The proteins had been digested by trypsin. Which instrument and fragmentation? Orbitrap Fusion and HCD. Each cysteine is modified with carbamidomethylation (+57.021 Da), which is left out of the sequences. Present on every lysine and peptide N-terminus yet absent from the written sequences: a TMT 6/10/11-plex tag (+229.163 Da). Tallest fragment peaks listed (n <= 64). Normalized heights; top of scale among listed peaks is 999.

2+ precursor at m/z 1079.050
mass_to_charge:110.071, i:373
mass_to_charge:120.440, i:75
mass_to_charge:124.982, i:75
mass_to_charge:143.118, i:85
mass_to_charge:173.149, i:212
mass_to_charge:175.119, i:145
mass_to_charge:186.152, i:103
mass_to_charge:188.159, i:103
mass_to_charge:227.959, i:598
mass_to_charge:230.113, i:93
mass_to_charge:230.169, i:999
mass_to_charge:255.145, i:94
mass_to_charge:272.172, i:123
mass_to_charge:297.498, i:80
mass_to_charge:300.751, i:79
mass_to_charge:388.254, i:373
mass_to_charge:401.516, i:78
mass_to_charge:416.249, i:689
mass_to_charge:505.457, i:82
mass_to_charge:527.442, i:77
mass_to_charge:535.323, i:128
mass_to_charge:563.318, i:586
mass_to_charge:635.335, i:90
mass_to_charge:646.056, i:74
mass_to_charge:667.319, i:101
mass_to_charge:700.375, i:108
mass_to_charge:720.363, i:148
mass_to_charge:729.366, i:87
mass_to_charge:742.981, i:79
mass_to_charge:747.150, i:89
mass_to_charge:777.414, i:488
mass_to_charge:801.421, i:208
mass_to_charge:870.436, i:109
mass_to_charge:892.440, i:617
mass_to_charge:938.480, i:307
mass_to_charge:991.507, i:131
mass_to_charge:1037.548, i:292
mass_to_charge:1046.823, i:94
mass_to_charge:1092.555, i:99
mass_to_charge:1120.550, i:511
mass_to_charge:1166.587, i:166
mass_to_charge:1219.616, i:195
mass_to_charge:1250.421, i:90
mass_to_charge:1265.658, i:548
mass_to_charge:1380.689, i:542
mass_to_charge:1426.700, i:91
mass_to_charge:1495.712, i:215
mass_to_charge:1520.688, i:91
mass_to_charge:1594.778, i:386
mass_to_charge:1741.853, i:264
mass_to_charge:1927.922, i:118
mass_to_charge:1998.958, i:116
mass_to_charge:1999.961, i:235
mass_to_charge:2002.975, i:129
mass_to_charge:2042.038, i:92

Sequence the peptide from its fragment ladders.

Taking the precursor at m/z 1079.050 with its charge of 2+, we get a neutral mass of 2156.085 Da.

Here is the y series, read from the C-terminus and starting from water plus a proton (19.018):
y1 175.119: +156.101 = R
y2 272.172: +97.053 = P
y? 700.375: +428.203 = an unread stretch
y? 801.421: +101.046 = T
y? 938.480: +137.059 = H
y? 1037.548: +99.068 = V
y? 1166.587: +129.039 = E
y? 1265.658: +99.071 = V
y? 1380.689: +115.031 = D
y? 1495.712: +115.023 = D
y? 1594.778: +99.066 = V
y? 1741.853: +147.075 = F
Difference between MH+ and the last y ion: 415.24 = W with the terminal +229.16

The b ions, taken from the N-terminus, build up from a proton (1.007):
b1 416.249: +415.242 = W with the terminal +229.16
b2 563.318: +147.069 = F
b4 777.414: +214.096 = possibly D + V
b5 892.440: +115.026 = D
b6 991.507: +99.067 = V
b7 1120.550: +129.043 = E
b8 1219.616: +99.066 = V

These steps get as far as WFVDDVEVHT[428.203]PR, leaving the gaps open.

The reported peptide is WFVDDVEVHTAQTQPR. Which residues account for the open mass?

428.203 = AQTQ (calculated 428.202)
Its calculated mass is 2156.085 Da, and the precursor gives 2156.085.

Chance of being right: 99%
Annotation:
175.119  y1 +R
272.172  y2 +P
700.375  y6
801.421  y7 +T
938.480  y8 +H
1037.548  y9 +V
1166.587  y10 +E
1265.658  y11 +V
1380.689  y12 +D
1495.712  y13 +D
1594.778  y14 +V
1741.853  y15 +F
416.249  b1 +W
563.318  b2 +F
777.414  b4 +VD
892.440  b5 +D
991.507  b6 +V
1120.550  b7 +E
1219.616  b8 +V
729.366  b10²⁺ +HT
255.145  y2-NH3
720.363  b10-H2O²⁺
870.436  b13-H2O²⁺
388.254  a1
535.323  a2
1092.555  a7
230.113  QT internal
110.071  imm. H
230.169  intact tag